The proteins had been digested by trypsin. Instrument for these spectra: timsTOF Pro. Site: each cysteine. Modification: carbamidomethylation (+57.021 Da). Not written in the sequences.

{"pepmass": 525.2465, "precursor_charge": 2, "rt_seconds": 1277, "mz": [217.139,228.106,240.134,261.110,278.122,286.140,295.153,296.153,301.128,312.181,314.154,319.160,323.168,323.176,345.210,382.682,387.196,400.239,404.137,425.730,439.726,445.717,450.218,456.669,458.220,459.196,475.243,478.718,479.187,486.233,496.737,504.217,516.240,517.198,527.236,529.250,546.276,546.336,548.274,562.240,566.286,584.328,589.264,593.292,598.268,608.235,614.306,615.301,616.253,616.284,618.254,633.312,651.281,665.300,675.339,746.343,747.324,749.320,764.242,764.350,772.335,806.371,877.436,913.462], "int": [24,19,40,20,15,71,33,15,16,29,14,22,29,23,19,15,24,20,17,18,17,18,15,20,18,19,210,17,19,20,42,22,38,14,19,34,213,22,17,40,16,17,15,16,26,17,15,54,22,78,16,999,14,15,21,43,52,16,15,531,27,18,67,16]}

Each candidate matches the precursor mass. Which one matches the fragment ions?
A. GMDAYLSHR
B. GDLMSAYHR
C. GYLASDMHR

B: GDLMSAYHR. The counts of b and y ions that match are 3 for A, 10 for B and 2 for C.

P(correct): 99%
Interpreted peaks:
286.140 b3
295.153 y2-NH3
312.181 y2
382.682 y6^2
458.220 y3-NH3
475.243 y3
496.737 y8^2
504.217 b5
516.240 parent-H2O^2
529.250 y4-NH3
546.276 y4
615.301 y5-H2O
616.284 y5-NH3
633.312 y5
746.343 y6-H2O
747.324 y6-NH3
764.350 y6
877.436 y7